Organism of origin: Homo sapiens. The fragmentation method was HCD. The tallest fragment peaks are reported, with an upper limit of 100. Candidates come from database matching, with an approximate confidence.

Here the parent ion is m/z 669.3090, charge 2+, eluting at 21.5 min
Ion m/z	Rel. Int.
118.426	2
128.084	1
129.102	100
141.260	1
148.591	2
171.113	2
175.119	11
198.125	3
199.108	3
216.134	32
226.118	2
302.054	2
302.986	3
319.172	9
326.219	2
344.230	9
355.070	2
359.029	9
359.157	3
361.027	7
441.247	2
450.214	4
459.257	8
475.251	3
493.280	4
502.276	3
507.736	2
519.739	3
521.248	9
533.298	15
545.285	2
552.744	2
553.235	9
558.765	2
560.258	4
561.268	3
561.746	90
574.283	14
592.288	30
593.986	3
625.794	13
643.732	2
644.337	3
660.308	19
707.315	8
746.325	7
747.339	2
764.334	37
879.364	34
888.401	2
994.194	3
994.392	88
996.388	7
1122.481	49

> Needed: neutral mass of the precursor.
1336.603 Da, which is the difference m/z − 1.00728 multiplied by 2.

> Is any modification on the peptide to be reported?
No, nothing to report.

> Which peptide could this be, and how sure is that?
#1 SKKDDGDAAMGSR - 0.99

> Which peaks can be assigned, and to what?
175.119: y1, 319.172: y3, 450.214: y4, 521.248: y5, 592.288: y6, 707.315: y7, 764.334: y8, 879.364: y9, 994.392: y10, 1122.481: y11, 561.746: y11^2, 625.794: y12^2, 216.134: b2, 344.230: b3, 459.257: b4, 574.283: b5, 746.325: b7, 888.401: b9, 552.744: y11-H2O^2, 553.235: y11-NH3^2, 198.125: b2-H2O, 199.108: b2-NH3, 326.219: b3-H2O, 441.247: b4-H2O, 660.308: precursor-H2O^2, 359.157: int KDD

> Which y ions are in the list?
y1, y3, y4, y5, y6, y7, y8, y9, y10, y11 and y12.